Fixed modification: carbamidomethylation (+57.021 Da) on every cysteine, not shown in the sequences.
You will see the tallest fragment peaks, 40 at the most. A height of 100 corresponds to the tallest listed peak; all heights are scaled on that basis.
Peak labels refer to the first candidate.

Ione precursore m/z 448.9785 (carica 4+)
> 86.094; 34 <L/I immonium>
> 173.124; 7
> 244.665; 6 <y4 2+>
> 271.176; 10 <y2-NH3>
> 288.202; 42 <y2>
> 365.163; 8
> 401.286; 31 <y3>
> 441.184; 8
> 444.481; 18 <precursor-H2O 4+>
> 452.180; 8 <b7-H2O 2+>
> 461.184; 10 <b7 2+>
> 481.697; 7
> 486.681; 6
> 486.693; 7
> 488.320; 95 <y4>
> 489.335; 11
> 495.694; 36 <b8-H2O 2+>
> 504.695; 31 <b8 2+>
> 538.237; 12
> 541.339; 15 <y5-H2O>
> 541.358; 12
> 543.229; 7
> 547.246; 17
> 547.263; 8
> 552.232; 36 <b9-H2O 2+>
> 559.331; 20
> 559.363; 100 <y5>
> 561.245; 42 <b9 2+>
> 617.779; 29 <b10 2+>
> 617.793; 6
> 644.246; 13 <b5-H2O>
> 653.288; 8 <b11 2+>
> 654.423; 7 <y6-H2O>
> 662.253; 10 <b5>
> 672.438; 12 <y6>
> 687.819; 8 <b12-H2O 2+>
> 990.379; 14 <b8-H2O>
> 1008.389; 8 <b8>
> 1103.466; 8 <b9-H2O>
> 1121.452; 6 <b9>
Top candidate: EHEEHVCSILASLLR
Confidence in the match: firm, 99%
Calculated monoisotopic mass: 1791.8938 Da
Mass error: -4.9 ppm
Backbone bonds with an ion: 8 of 14
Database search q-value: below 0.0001
Measured neutral mass: 1791.885 Da
Order not shown by the fragments: E1-H5, V6-C7, L14-R15

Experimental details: Organism(s): Homo sapiens. Shotgun proteome profiling of a human induced pluripotent stem cell line using a long monolithic silica C18 column without prefractionation. Replicate injections were measured to build a protein database; no experimental comparison is designed. The sample: material: induced pluripotent stem cells; strain: 32R1-P32. Proteins were proteolysed with trypsin. Spectra from TripleTOF 5600.